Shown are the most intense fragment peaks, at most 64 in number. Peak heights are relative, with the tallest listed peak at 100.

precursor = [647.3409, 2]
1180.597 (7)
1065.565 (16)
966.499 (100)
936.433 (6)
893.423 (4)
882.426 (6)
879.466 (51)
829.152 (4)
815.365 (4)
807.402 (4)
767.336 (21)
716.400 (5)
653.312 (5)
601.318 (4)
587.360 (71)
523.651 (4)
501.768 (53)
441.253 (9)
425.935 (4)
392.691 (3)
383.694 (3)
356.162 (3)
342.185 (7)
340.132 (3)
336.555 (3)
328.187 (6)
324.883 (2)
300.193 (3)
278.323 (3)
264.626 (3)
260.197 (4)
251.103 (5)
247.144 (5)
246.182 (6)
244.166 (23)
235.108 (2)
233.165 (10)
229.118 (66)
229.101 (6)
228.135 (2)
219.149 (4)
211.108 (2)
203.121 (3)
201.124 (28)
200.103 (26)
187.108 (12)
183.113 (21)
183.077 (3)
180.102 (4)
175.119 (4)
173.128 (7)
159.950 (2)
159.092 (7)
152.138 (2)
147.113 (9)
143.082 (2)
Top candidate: LDVSYEPMIVK
Confidence in the match: confident, 99%
Modified residues: none
Formula: C59H96N12O18S
Calculated mass: 1292.6686 Da
Error: -1.1 ppm
Explained intensity: 60%
Source protein: E3 ubiquitin-protein ligase MYCBP2 (Mycbp2, Q7TPH6)
Position in protein: 2351-2361
Species: Mus musculus
Fragment assignments:
- 147.11: y1
- 187.11: internal VS
- 201.12: a2
- 211.11: b2-H2O
- 229.10: internal PM
- 229.12: b2
- 246.18: y2
- 251.10: internal SY
- 300.19: a3
- 328.19: b3
- 342.19: internal PMI
- 441.25: internal PMIV
- 587.36: y5
- 716.40: y6
- 879.47: y7
- 966.50: y8
- 1065.57: y9
- 1180.60: y10

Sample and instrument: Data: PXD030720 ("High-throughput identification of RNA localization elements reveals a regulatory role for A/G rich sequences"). The sample was sourced from Mus musculus. The proteins underwent trypsin digestion. Instrument for these spectra: Q Exactive HF. The software merged each recognised isotope cluster into one peak at charge 1.